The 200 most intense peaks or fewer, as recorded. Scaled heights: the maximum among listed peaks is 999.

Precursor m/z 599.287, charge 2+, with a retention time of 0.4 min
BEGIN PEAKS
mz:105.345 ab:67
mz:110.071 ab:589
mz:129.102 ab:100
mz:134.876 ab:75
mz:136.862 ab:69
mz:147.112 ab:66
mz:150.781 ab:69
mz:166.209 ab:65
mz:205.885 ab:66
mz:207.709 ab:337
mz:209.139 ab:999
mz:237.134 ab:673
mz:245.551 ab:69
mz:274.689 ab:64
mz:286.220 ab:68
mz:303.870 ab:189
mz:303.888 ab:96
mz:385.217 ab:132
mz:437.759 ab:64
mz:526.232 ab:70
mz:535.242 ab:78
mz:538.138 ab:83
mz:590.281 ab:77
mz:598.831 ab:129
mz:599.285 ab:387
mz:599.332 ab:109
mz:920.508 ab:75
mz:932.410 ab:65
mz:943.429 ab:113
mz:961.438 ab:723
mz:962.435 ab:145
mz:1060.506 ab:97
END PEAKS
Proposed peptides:
1) HVSDDMKTHK	90%
Explained intensity: 69%
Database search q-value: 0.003
Protein: Adenylyl cyclase-associated protein 1 (CAP1, Q01518)
Position in protein: 273-282
Protein's organism: Homo sapiens
Order taken from the database: S3-K7, T8-H9
Peak annotations: [(209.14, "a2"), (961.44, "y8"), (237.13, "b2"), (110.07, "immonium H"), (599.29, "p++"), (962.44, "y8 isotope"), (385.22, "y3"), (943.43, "y8-H2O"), (129.10, "y1-H2O"), (1060.51, "y9"), (590.28, "p-H2O++"), (526.23, "b9++"), (147.11, "y1")]

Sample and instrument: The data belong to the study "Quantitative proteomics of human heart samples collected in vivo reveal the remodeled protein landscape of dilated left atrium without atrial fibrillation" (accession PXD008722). The sample was obtained from Homo sapiens. Sample conditions: material: right atrium biopsy; clinical group: mitral valve regurgitation; fraction: 8. Digestion protease: trypsin. MS/MS on Q Exactive, fragmentation by HCD.